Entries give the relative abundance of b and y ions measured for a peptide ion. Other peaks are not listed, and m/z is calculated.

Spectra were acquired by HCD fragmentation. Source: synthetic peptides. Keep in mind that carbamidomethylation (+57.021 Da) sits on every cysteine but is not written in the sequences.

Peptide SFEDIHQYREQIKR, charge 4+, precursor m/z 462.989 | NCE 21
```text
> 235.108(9) "b2"
> 419.899(2) "y9+++"
> 457.593(13) "y10+++"
> 479.177(1) "b4"
> 495.936(8) "y11+++"
> 496.785(1) "y7++"
> 538.950(100) "y12+++"
> 560.815(3) "y8++"
> 587.973(15) "y13+++"
> 629.344(2) "y9++"
```

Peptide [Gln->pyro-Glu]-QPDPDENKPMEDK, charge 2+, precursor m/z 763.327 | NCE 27
```text
> 147.113(9) "y1"
> 209.092(3) "b2"
> 262.140(17) "y2"
> 324.119(3) "b3"
> 391.182(4) "y3"
> 421.172(2) "b4"
> 495.732(1) "y8++"
> 522.223(3) "y4"
> 536.199(12) "b5"
> 553.245(2) "y9++"
> 601.772(100) "y10++"
> 619.276(31) "y5"
> 659.285(4) "y11++"
> 665.241(7) "b6"
> 747.371(6) "y6"
> 779.284(2) "b7"
> 861.413(8) "y7"
> 990.456(7) "y8"
> 1105.483(3) "y9"
> 1135.472(2) "b10"
> 1202.536(2) "y10"
> 1264.515(6) "b11"
> 1379.542(5) "b12"
```

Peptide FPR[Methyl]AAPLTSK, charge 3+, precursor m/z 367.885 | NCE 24
```text
> 147.113(6) "y1"
> 234.145(9) "y2"
> 243.645(3) "b4++"
> 273.168(20) "y5++"
> 279.163(8) "b5++"
> 327.690(10) "b6++"
> 335.193(17) "y3"
> 429.264(5) "y8++"
> 448.277(10) "y4"
> 477.790(100) "y9++"
> 486.282(4) "b4"
> 545.329(20) "y5"
> 557.319(24) "b5"
> 767.456(1) "b7"
```

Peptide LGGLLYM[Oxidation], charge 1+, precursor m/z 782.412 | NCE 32
```text
> 166.053(49) "y1"
> 171.113(3) "b2"
> 228.134(52) "b3"
> 329.117(100) "y2"
> 341.218(73) "b4"
> 442.201(17) "y3"
> 454.302(15) "b5"
> 555.285(2) "y4"
> 617.366(5) "b6"
> 669.328(1) "y6"
```

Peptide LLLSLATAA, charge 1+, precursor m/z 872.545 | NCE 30
```text
> 161.092(5) "y2"
> 227.175(100) "b2"
> 262.140(11) "y3"
> 340.259(27) "b3"
> 427.292(67) "b4"
> 446.261(9) "y5"
> 540.376(13) "b5"
> 611.413(15) "b6"
> 712.460(9) "b7"
```

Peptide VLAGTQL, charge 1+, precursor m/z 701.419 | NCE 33
```text
> 213.160(100) "b2"
> 260.160(80) "y2"
> 284.197(36) "b3"
> 341.218(20) "b4"
> 361.208(29) "y3"
> 418.230(14) "y4"
> 442.266(24) "b5"
> 489.267(29) "y5"
> 570.325(20) "b6"
> 602.351(10) "y6"
```

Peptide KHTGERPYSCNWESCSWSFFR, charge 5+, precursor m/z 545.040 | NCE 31
```text
> 175.119(14) "y1"
> 235.132(1) "y3++"
> 266.161(7) "b2"
> 278.648(2) "y4++"
> 322.187(20) "y2"
> 352.846(1) "b9+++"
> 355.191(2) "b6++"
> 367.209(2) "b3"
> 371.687(2) "y5++"
> 469.256(33) "y3"
> 485.249(4) "b8++"
> 495.219(4) "y7++"
> 506.230(5) "b12+++"
> 528.765(8) "b9++"
> 549.244(2) "b13+++"
> 556.288(100) "y4"
> 578.255(2) "b14+++"
> 608.780(11) "b10++"
> 665.802(51) "b11++"
> 742.367(24) "y5"
> 758.841(24) "b12++"
> 823.362(12) "b13++"
> 829.399(22) "y6"
> 866.878(5) "b14++"
> 946.894(2) "b15++"
> 989.430(4) "y7"
> 990.410(3) "b16++"
> 1076.462(4) "y8"
```

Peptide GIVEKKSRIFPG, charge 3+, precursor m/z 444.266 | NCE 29
```text
> 171.113(18) "b2"
> 173.092(46) "y2"
> 270.181(4) "b3"
> 320.160(4) "y3"
> 399.224(1) "b4"
> 402.740(1) "y7++"
> 449.777(5) "b8++"
> 466.787(21) "y8++"
> 506.319(5) "b9++"
> 531.309(15) "y9++"
> 579.853(30) "b10++"
> 580.843(100) "y10++"
> 589.346(2) "y5"
> 637.385(1) "y11++"
> 676.378(10) "y6"
> 804.473(12) "y7"
> 932.568(5) "y8"
```

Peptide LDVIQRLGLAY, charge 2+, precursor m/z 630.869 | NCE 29
```text
> 182.081(93) "y1"
> 229.118(83) "b2"
> 253.118(100) "y2"
> 328.187(100) "b3"
> 363.219(2) "b6++"
> 366.202(4) "y3"
> 419.761(2) "b7++"
> 423.224(4) "y4"
> 441.271(10) "b4"
> 448.272(24) "b8++"
> 467.279(6) "y8++"
> 504.814(15) "b9++"
> 516.814(4) "y9++"
> 536.308(5) "y5"
> 540.332(7) "b10++"
> 569.329(2) "b5"
> 692.409(26) "y6"
> 725.430(15) "b6"
> 820.468(69) "y7"
> 838.515(14) "b7"
> 895.536(27) "b8"
> 933.552(55) "y8"
> 1008.620(38) "b9"
> 1032.620(24) "y9"
> 1079.657(20) "b10"
> 1147.647(14) "y10"
```

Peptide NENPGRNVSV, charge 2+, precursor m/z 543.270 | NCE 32
```text
> 118.086(7) "y1"
> 205.118(15) "y2"
> 244.093(35) "b2"
> 358.136(12) "b3"
> 364.706(15) "y7++"
> 631.352(6) "y6"
> 728.405(100) "y7"
> 782.354(7) "b7"
> 842.448(31) "y8"
> 881.422(9) "b8"
```

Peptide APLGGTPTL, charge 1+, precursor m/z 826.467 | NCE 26
```text
> 169.097(3) "b2"
> 233.150(3) "y2"
> 282.181(4) "b3"
> 330.202(42) "y3"
> 339.203(4) "b4"
> 396.224(8) "b5"
> 431.250(10) "y4"
> 488.271(2) "y5"
> 497.272(100) "b6"
> 545.293(6) "y6"
> 594.325(3) "b7"
> 658.377(4) "y7"
> 695.372(9) "b8"
> 755.430(9) "y8"
```